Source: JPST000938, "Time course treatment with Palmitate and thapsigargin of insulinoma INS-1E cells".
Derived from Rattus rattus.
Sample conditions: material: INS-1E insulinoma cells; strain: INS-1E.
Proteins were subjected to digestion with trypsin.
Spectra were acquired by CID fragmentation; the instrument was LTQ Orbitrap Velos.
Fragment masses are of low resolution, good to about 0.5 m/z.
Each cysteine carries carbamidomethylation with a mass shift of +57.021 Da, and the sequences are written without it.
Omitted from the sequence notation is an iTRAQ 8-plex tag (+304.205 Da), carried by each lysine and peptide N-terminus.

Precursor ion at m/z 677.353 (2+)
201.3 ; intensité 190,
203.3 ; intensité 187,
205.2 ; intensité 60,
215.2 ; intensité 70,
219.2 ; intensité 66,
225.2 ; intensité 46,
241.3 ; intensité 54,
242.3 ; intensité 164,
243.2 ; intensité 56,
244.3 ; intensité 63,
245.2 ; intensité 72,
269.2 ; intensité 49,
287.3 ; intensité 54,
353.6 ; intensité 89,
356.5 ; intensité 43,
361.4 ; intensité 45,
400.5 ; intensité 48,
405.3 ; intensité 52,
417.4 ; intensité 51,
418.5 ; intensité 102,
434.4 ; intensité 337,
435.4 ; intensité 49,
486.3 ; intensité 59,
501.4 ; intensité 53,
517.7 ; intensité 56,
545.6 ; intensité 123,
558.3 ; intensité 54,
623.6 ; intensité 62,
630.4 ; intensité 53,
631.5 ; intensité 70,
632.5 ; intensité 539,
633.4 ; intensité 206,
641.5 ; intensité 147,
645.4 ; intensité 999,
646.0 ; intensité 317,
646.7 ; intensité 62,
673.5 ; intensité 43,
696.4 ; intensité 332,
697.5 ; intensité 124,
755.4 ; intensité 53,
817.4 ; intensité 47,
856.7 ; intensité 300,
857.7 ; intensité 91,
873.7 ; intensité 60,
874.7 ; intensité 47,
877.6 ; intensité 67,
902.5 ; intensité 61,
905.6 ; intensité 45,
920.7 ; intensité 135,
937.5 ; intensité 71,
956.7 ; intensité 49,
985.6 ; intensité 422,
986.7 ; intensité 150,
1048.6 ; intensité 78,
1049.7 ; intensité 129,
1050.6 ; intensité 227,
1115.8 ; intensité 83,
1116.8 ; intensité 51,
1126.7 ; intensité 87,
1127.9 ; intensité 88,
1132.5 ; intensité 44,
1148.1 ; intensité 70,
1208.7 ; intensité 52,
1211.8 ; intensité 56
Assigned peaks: y2-NH3+ at 287.3, y3+ at 417.4, b1+ at 434.4, b1+ isotope at 435.4, y4+ at 545.6, y5-NH3+ at 641.5, b3+ at 696.4, b3+ isotope at 697.5, y6-H2O+ at 755.4, y7-H2O+ at 902.5, b5+ at 937.5, b6+ at 1050.6
Peptide candidates:
1) EM(ox)DLQIER (confidence 0.98)
Chemical formula: C49[13C]7H96N15[15N]O20S | Monoisotopic mass: 1352.6913 Da | Share of listed intensity explained: 21% | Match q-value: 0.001 | From protein: Protein phosphatase 1H (Ppm1h, Q5M821)